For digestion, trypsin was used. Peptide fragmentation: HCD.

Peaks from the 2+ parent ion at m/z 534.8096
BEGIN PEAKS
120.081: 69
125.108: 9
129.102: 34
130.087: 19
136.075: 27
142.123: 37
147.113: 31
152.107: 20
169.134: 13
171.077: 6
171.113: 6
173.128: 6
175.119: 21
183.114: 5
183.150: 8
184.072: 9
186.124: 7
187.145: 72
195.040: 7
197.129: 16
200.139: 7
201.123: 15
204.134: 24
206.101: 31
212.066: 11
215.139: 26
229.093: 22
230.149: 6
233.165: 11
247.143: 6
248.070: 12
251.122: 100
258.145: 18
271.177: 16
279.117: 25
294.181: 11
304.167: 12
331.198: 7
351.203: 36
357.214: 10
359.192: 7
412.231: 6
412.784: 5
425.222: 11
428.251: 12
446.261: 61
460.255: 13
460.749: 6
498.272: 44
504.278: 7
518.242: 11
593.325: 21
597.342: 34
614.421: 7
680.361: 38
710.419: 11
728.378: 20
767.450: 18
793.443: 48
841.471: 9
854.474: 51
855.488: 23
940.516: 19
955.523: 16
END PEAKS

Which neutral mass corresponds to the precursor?
1067.605 Da, where the mass equals 2 times (m/z − 1.00728).

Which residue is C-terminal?
K, that is, lysine.

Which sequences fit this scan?
1. LTSGIVFFGK	secure, 99%

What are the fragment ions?
147.113 -> y1 | 204.134 -> y2 | 351.203 -> y3 | 498.272 -> y4 | 597.342 -> y5 | 710.419 -> y6 | 767.450 -> y7 | 854.474 -> y8 | 955.523 -> y9 | 215.139 -> b2 | 359.192 -> b4 | 129.102 -> y1-H2O | 130.087 -> y1-NH3 | 186.124 -> y2-H2O | 197.129 -> b2-H2O | 187.145 -> a2 | 331.198 -> a4 | 258.145 -> int SGI | 357.214 -> int SGIV | 120.081 -> immonium F

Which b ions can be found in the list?
b2 and b4.

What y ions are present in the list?
y1, y2, y3, y4, y5, y6, y7, y8 and y9.

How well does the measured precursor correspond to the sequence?
The calculated m/z equals 534.8080; accordingly, the error equals +2.9 ppm.

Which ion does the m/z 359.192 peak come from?
Identity of m/z 359.192: b4 - the first 4 residues (LTSG), charge 1+.